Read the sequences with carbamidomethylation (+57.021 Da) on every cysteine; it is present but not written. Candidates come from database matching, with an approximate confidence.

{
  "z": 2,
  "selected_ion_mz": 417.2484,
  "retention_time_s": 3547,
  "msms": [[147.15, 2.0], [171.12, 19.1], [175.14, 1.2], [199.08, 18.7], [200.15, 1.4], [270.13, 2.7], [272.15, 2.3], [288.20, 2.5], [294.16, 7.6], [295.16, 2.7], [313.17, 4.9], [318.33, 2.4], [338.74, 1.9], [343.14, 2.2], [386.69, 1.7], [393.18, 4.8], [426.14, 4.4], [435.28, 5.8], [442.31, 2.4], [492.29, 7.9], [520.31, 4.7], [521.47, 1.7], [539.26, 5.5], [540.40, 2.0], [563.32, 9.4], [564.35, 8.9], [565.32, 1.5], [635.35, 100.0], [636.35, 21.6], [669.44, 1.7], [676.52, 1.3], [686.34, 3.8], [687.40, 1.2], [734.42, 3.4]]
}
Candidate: VVAEFLR [confident]
Modified residues: none
Theoretical neutral mass: 832.4807 Da
Error: +1.9 ppm
Bond coverage: 6 of 6
Protein: Tryptophan--tRNA ligase (trpS, Q5ZZU8)
Order not fixed by the main ion series: none
Ion assignments: y5 (635.35); y5+i (636.35); a2 (171.12); b2 (199.08); y4 (564.35); y3 (435.28); y6 (734.42); b3 (270.13); y2 (288.20); y5^2 (318.33); y4+i (565.32); y1 (175.14)

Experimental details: Organisms in this study: Mesomycoplasma hyopneumoniae 232 and Mycoplasma feriruminatoris. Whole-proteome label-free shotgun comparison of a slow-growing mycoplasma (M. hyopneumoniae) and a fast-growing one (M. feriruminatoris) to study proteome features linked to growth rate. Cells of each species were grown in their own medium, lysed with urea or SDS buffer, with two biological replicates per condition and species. The sample: strain: 232; material: cells; medium: Hayflick medium without glucose with 0.5% sodium pyruvate; time: 48 h growth. Digestion enzyme: trypsin. Instrument: LTQ Orbitrap Velos (fragmentation by CID). Fragment m/z values are accurate only to about 0.5.